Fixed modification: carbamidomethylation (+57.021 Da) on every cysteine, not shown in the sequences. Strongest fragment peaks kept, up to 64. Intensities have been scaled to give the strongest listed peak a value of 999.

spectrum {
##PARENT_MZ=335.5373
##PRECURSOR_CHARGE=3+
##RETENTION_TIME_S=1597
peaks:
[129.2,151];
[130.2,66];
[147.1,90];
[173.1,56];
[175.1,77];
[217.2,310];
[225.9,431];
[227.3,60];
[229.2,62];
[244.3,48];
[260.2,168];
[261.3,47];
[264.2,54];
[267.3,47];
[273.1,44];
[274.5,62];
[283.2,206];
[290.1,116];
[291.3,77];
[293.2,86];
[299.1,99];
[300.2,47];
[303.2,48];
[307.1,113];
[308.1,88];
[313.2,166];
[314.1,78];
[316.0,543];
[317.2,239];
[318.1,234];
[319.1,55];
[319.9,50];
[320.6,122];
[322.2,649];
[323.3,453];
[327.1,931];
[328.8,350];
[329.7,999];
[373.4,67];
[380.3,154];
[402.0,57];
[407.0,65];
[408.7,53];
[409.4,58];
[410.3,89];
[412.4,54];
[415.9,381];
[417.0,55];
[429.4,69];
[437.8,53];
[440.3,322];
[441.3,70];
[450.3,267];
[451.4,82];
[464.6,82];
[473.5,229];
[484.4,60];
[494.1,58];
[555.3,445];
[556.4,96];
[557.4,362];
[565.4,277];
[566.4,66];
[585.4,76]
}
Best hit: RGIIDKFR, probability 95%
Formula: C45H77N15O11; Monoisotopic mass: 1003.5927 Da; Mass error: -2.6 ppm; Intensity explained: 40%; Backbone bonds with an ion: 4 of 7; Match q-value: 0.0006; Protein: Uncharacterized protein (NWMN_0191, A0A0H3K6H8); Species: Staphylococcus aureus; Precursor neutral mass: 1003.590 Da; Order not fixed by the main ion series: R1-I4
Assignments: 129.2 -> a1; 175.1 -> y1; 225.9 -> y3++; 283.2 -> y4++; 322.2 -> y2; 329.7 -> precursor-H2O+++; 415.9 -> b7++; 440.3 -> b4; 441.3 -> b4 isotope; 450.3 -> y3; 451.4 -> y3 isotope; 555.3 -> b5; 556.4 -> b5 isotope; 565.4 -> y4; 566.4 -> y4 isotope

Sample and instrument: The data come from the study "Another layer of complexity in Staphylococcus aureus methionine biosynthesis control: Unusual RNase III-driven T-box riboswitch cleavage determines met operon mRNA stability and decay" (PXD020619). The sample material stems from Staphylococcus aureus subsp. aureus str. Newman. Conditions of this sample: strain: Newman; material: cells; medium: chemically defined medium without methionine; treatment: methionine addition after methionine deprivation; dose: 10 mM methionine; time: 240 min after methionine addition; method: Orbitrap Elite, label-free. The digestion used trypsin. Precursors were fragmented using CID. Fragment m/z values are accurate only to about 0.5.